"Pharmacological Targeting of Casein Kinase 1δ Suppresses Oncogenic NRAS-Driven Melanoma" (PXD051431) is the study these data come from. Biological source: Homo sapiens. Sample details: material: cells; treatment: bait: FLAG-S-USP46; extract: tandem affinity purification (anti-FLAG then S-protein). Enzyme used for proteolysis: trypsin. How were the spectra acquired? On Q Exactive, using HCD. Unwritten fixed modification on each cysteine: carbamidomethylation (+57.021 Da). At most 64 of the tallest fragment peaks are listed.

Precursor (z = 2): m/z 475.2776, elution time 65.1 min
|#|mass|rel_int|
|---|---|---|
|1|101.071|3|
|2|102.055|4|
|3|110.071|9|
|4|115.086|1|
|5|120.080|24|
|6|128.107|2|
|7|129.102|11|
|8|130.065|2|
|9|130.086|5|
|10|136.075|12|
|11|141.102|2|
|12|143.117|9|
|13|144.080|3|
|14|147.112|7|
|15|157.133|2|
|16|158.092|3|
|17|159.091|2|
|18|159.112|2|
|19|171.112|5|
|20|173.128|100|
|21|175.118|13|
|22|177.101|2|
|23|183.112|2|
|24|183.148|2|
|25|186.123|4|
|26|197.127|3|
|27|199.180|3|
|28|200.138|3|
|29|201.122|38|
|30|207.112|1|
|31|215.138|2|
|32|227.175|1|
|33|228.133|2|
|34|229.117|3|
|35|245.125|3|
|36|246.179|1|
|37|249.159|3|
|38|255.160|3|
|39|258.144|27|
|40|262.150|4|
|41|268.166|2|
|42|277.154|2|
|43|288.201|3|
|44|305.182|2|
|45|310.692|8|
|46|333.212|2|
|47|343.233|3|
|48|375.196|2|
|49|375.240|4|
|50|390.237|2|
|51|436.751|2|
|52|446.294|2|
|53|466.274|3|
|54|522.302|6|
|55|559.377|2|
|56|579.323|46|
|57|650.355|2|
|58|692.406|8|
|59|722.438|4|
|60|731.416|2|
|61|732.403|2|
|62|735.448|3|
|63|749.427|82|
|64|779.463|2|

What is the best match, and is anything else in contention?
SLGLGFISR - confident

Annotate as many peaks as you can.
120.080 → immonium F
143.117 → int. LG-CO
158.092 → y(1)-NH3
171.112 → int. LG
173.128 → a(2)
175.118 → y(1)
183.112 → b(2)-H2O
201.122 → b(2)
228.133 → int. GLG
245.125 → y(2)-NH3
258.144 → b(3)
262.150 → y(2)
466.274 → parent-H2O^2
522.302 → y(4)
579.323 → y(5)
692.406 → y(6)
731.416 → y(7)-H2O
732.403 → y(7)-NH3
749.427 → y(7)